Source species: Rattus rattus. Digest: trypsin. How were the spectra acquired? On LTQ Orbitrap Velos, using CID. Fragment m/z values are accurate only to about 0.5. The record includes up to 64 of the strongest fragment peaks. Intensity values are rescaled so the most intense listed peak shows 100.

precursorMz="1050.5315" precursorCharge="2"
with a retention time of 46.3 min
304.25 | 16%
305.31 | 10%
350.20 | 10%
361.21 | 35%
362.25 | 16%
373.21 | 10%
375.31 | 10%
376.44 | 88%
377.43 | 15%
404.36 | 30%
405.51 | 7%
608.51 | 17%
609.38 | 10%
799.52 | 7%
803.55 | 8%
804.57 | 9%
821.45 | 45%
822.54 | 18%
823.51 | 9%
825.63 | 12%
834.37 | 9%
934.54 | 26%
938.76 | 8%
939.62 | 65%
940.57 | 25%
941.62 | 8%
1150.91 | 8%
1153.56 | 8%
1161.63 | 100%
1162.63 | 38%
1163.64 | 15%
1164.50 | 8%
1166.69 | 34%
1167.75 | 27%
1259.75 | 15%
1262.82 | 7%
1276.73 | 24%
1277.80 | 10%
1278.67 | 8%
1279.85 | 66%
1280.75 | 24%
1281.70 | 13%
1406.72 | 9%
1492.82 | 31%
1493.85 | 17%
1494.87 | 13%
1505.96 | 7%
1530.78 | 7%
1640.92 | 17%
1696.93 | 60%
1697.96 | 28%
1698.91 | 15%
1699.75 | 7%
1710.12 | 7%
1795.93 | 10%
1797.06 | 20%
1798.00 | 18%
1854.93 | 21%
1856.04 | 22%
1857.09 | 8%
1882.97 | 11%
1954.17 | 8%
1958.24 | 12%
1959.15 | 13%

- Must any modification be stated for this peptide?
  Yes. What should be reported: an iTRAQ 8-plex tag on the N-terminus.

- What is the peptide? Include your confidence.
  (+304.21)-VGFSEDINLPESFDAR
Posterior probability: 99%

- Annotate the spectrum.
  y3 at 361.21, a1 at 376.44, b1 at 404.36, b1 isotope at 405.51, b3 at 608.51, y7-H2O at 803.55, y7 at 821.45, y7 isotope at 822.54, y8 at 934.54, b6 at 939.62, b6 isotope at 940.57, y10 at 1161.63, y10 isotope at 1162.63, b8 at 1166.69, b8 isotope at 1167.75, y11-NH3 at 1259.75, b9-NH3 at 1262.82, y11 at 1276.73, y11 isotope at 1277.80, b9 at 1279.85, b9 isotope at 1280.75, y13 at 1492.82, y13 isotope at 1493.85, b11 at 1505.96, y15 at 1696.93, y15 isotope at 1697.96, b14 at 1854.93, b14 isotope at 1856.04